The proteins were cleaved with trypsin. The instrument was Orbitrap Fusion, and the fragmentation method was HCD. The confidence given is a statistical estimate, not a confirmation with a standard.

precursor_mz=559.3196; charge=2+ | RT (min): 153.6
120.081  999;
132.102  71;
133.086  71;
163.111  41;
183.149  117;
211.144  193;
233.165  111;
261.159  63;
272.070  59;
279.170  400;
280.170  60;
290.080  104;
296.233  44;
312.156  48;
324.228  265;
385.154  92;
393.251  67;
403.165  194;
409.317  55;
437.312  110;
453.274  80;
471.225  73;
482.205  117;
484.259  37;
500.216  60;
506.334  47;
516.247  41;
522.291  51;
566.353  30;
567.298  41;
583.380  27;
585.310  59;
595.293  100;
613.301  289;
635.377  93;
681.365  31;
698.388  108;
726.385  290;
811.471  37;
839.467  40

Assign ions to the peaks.
y1 132.102, y2 279.170, b2 290.080, b3 403.165, b4 500.216, b5 613.301, b6 726.385, b7 839.467, y2-H2O 261.159, b2-H2O 272.070, b3-H2O 385.154, b4-H2O 482.205, b5-H2O 595.293, a5 585.310, a6 698.388, a7 811.471, internal LP-CO 183.149, internal LP 211.144, internal LPL 324.228, internal LPLI 437.312, internal C[Carbamidomethyl]LPL 484.259, imm F 120.081

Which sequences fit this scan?
#1 EC[Carbamidomethyl]LPLIIFL 99%